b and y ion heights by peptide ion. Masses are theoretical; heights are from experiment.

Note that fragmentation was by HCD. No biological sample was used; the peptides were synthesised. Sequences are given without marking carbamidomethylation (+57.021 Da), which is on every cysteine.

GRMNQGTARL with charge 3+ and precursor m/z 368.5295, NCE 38
132.102 | 75 (y1)
173.089 | 74 (b3++)
214.130 | 819 (b2)
230.110 | 47 (b4++)
288.203 | 275 (y2)
345.170 | 326 (b3)
359.240 | 999 (y3)
459.213 | 513 (b4)
460.288 | 551 (y4)
517.309 | 579 (y5)

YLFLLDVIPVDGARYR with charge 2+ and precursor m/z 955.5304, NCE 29
175.119 | 174 (y1)
277.155 | 184 (b2)
424.223 | 246 (b3)
573.325 | 619 (y10++)
622.342 | 999 (y5)
650.391 | 148 (b5)
743.922 | 131 (y13++)
817.457 | 205 (y14++)
864.487 | 235 (b7)
933.490 | 420 (y8)
977.571 | 266 (b8)
1046.574 | 125 (y9)
1145.643 | 127 (y10)
1260.670 | 113 (y11)

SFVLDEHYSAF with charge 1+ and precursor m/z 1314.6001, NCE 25
235.108 | 15 (b2)
334.176 | 48 (b3)
447.260 | 28 (b4)
562.287 | 32 (b5)
624.278 | 439 (y5)
691.330 | 102 (b6)
753.320 | 214 (y6)
828.389 | 784 (b7)
868.347 | 127 (y7)
981.431 | 122 (y8)
991.452 | 999 (b8)
1078.484 | 528 (b9)
1080.500 | 72 (y9)
1149.521 | 597 (b10)

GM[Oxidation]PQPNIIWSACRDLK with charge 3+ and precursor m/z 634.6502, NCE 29
147.113 | 178 (y1)
205.064 | 192 (b2)
260.197 | 131 (y2)
518.256 | 33 (y8++)
574.798 | 15 (y9++)
631.340 | 8 (y10++)
688.361 | 14 (y11++)
691.356 | 33 (y5)
736.888 | 999 (y12++)
762.393 | 38 (y6)
800.917 | 41 (y13++)
849.443 | 779 (y14++)
1035.504 | 134 (y8)
1148.588 | 67 (y9)
1472.768 | 133 (y12)

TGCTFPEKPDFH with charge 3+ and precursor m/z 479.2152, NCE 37
156.077 | 968 (y1)
159.076 | 313 (b2)
258.116 | 47 (y4++)
303.145 | 686 (y2)
319.107 | 172 (b3)
322.164 | 18 (y5++)
418.172 | 130 (y3)
435.211 | 358 (y7++)
508.745 | 47 (y8++)
515.225 | 999 (y4)
643.320 | 270 (y5)
772.362 | 106 (y6)
869.415 | 488 (y7)
1016.484 | 44 (y8)
1117.531 | 16 (y9)

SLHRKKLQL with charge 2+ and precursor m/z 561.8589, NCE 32
260.160 | 546 (y2)
432.282 | 999 (b7++)
461.801 | 803 (y7++)
496.312 | 694 (b8++)
622.378 | 558 (b5)
750.473 | 774 (b6)
863.557 | 689 (b7)
922.594 | 576 (y7)

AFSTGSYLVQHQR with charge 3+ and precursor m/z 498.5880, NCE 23
175.119 | 8 (y1)
219.113 | 146 (b2)
303.178 | 16 (y2)
306.145 | 28 (b3)
334.185 | 5 (y5++)
390.727 | 5 (y6++)
440.236 | 24 (y3)
472.259 | 13 (y7++)
515.775 | 21 (y8++)
544.286 | 131 (y9++)
568.295 | 39 (y4)
594.810 | 137 (y10++)
638.326 | 999 (y11++)
667.363 | 30 (y5)
711.860 | 42 (y12++)
780.448 | 19 (y6)
943.511 | 10 (y7)
1087.564 | 6 (y9)

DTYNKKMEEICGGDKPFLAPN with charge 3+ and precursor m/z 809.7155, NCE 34
133.061 | 76 (y1)
217.082 | 55 (b2)
230.114 | 999 (y2)
301.151 | 90 (y3)
380.145 | 15 (b3)
494.188 | 19 (b4)
505.734 | 7 (b8++)
570.255 | 19 (b9++)
622.283 | 9 (b5)
626.798 | 13 (b10++)
658.356 | 18 (y6)
706.813 | 8 (b11++)
750.378 | 29 (b6)
821.348 | 21 (b14++)
881.419 | 21 (b7)
933.922 | 6 (b16++)
958.499 | 6 (y9)
1007.456 | 14 (b17++)
1010.461 | 17 (b8)
1015.521 | 14 (y10)
1063.998 | 8 (b18++)
1099.516 | 16 (b19++)
1139.504 | 19 (b9)
1175.551 | 12 (y11)
1252.588 | 16 (b10)

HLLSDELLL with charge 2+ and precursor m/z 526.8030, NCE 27
132.102 | 136 (y1)
245.186 | 181 (y2)
251.150 | 18 (b2)
348.172 | 30 (b6++)
364.234 | 12 (b3)
404.714 | 37 (b7++)
451.266 | 7 (b4)
461.256 | 22 (b8++)
566.293 | 30 (b5)
695.336 | 388 (b6)
808.420 | 999 (b7)
921.504 | 209 (b8)